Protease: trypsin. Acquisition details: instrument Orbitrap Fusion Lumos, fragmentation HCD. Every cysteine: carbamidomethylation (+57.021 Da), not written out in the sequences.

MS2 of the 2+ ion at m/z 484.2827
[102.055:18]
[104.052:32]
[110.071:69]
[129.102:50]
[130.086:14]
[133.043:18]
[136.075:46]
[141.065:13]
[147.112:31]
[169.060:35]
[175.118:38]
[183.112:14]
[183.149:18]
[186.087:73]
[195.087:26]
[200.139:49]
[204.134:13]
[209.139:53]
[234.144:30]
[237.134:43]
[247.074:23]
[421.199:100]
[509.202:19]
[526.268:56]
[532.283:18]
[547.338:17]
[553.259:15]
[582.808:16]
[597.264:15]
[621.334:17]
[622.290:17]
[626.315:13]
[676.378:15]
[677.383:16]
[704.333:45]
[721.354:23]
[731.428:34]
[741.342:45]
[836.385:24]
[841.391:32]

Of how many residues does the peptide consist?
Residues: 9.

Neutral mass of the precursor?
The value is 966.551 Da, the product of (m/z − 1.00728) and 2.

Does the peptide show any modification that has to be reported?
Negative.

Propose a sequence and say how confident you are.
1. HVVGLDISK	0.99

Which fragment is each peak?
110.071 = imm H, 129.102 = y1-18, 130.086 = y1-17, 147.112 = y1, 209.139 = a2, 234.144 = y2, 237.134 = b2, 621.334 = b6, 731.428 = y7

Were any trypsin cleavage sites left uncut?
None were missed.